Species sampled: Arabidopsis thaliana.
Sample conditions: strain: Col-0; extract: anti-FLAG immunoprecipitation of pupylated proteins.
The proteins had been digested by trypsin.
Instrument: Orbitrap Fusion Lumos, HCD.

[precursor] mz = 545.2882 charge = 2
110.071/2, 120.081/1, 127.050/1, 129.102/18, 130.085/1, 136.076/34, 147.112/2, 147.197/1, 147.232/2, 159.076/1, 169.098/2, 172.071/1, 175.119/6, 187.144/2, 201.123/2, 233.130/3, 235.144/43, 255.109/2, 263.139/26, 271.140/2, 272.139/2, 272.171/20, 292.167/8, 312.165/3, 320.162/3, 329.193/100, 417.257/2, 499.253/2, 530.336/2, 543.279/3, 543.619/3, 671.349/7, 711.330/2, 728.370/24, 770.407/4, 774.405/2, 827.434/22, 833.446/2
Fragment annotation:
  136.076 Y immonium
  172.071 int GN
  175.119 y1
  235.144 a2
  263.139 b2
  271.140 int VGN
  272.171 y2
  320.162 int YVG
  671.349 y5
  728.370 y6
  827.434 y7
Peptide: VYVGNLD(+57.02)PR
Conf.: less likely
Also possible: none in contention
Measured neutral mass: 1088.562 Da